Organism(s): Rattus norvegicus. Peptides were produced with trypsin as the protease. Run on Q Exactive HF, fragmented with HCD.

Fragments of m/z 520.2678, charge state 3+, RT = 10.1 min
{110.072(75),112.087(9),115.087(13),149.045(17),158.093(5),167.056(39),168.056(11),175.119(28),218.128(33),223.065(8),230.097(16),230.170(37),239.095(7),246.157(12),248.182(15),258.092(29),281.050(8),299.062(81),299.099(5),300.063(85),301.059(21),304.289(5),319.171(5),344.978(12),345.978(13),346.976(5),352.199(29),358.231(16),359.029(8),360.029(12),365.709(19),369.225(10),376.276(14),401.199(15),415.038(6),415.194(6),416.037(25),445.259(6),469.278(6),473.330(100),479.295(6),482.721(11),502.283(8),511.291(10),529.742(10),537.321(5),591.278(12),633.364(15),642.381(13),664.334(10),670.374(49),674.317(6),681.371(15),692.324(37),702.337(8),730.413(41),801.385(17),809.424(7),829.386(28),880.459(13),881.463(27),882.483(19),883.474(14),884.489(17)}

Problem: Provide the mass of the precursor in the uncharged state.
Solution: Multiplying (m/z − 1.00728) by 3 gives a neutral mass of 1557.782 Da.

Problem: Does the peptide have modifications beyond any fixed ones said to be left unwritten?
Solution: Yes - a TMT 6/10/11-plex tag on the N-terminus, carbamidomethylation on C2, carbamidomethylation on C7 and a TMT 6/10/11-plex tag on K9.

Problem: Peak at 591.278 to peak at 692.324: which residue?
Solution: The residue matching the gap of 101.046 is threonine (T), residue mass 101.048.

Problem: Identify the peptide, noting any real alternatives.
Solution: [TMT6plex]-SC[Carbamidomethyl]NTHPC[Carbamidomethyl]PK[TMT6plex]
ID confidence: 99%

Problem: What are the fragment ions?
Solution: 110.07 is immonium H, 230.17 is cleaved tag, 365.71 is y4 2+, 376.28 is y1, 415.19 is b5 2+, 473.33 is y2, 591.28 is b3, 633.36 is y3, 664.33 is a4, 674.32 is b4-H2O, 692.32 is b4, 730.41 is y4, 801.39 is a5, 829.39 is b5

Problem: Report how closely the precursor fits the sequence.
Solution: The calculated m/z comes out at 520.2672, for an error of +1.2 ppm.

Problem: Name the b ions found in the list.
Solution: b3, b4 and b5.